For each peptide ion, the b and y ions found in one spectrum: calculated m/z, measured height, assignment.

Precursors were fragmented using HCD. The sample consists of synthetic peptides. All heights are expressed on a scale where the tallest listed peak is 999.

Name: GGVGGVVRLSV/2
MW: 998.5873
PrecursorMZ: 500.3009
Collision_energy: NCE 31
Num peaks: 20
115.050 10 b2
118.086 20 y1
205.118 70 y2
214.119 140 b3
271.140 80 b4
318.202 10 y3
328.162 40 b5
341.703 20 b8^2
427.230 50 b6
441.761 20 b10^2
443.279 20 y9^2
474.303 110 y4
573.372 340 y5
672.440 110 y6
682.399 40 b8
729.462 310 y7
786.483 999 y8
795.484 60 b9
882.516 30 b10
885.552 10 y9

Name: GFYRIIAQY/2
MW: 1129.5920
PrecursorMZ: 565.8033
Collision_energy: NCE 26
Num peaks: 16
182.081 480 y1
205.097 50 b2
310.140 160 y2
319.176 20 b5^2
375.719 60 b6^2
381.177 140 y3
411.237 110 b7^2
475.266 100 b8^2
494.261 20 y4
524.262 90 b4
637.346 190 b5
750.430 999 b6
763.446 40 y6
821.467 809 b7
926.509 130 y7
949.525 829 b8

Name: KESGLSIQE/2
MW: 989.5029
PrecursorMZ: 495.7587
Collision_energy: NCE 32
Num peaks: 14
148.060 579 y1
258.145 140 b2
276.119 310 y2
301.661 50 b6^2
345.177 170 b3
358.203 20 b7^2
389.203 20 y3
402.198 20 b4
422.232 20 b8^2
476.235 20 y4
515.282 340 b5
602.314 999 b6
715.398 689 b7
843.457 130 b8

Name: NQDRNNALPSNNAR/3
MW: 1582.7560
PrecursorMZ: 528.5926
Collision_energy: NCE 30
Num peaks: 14
175.119 10 y1
243.109 20 b2
329.667 210 y6^2
371.665 160 b6^2
407.184 170 b7^2
474.242 30 y4
561.274 90 y5
628.280 10 b5
658.327 999 y6
671.335 40 y12^2
742.323 40 b6
771.411 50 y7
813.360 280 b7
926.444 100 b8

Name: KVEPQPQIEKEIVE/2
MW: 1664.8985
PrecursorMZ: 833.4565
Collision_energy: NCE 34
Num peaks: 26
148.060 224 y1
228.171 209 b2
247.129 447 y2
357.213 999 b3
360.213 30 y3
404.222 60 b7^2
460.764 45 b8^2
489.255 15 y4
525.285 30 b9^2
542.798 45 y9^2
582.325 671 b5
589.332 45 b10^2
617.350 134 y5
653.854 775 b11^2
679.377 45 b6
710.396 328 b12^2
759.930 89 b13^2
769.409 30 y13^2
807.436 194 b7
859.477 45 y7
920.520 268 b8
1049.563 343 b9
1084.589 209 y9
1177.658 89 b10
1306.700 60 b11
1309.700 89 y11

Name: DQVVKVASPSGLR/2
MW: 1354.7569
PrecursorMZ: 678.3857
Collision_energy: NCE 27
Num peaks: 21
175.119 60 y1
244.093 709 b2
343.161 999 b3
345.224 10 y3
414.235 60 b8^2
442.230 390 b4
457.775 190 y9^2
507.309 230 y10^2
529.309 180 y5
556.843 220 y11^2
570.325 40 b5
616.341 330 y6
620.872 380 y12^2
669.393 480 b6
687.378 789 y7
740.430 120 b7
786.447 739 y8
827.462 50 b8
914.542 649 y9
1013.610 290 y10
1112.679 70 y11

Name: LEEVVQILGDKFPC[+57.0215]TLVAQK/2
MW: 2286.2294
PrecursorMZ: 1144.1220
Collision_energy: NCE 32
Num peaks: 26
147.113 200 y1
243.134 390 b2
275.171 170 y2
346.208 709 y3
372.177 719 b3
445.277 350 y4
471.245 779 b4
558.361 60 y5
570.313 320 b5
659.409 80 y6
698.372 460 b6
811.456 519 b7
819.439 60 y7
859.469 150 y15^2
909.003 210 y16^2
916.492 999 y8
924.540 150 b8
958.537 150 y17^2
1023.059 60 y18^2
1063.560 340 y9
1191.655 300 y10
1306.682 90 y11
1363.704 739 y12
1371.752 310 b12
1476.788 539 y13
1589.872 180 y14

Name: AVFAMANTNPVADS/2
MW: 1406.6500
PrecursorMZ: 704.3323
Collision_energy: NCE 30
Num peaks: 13
106.050 390 y1
171.113 689 b2
221.077 929 y2
292.114 250 y3
318.181 849 b3
389.218 869 b4
488.235 999 y5
520.259 390 b5
591.296 330 b6
602.278 140 y6
705.339 180 b7
806.387 270 b8
920.429 739 b9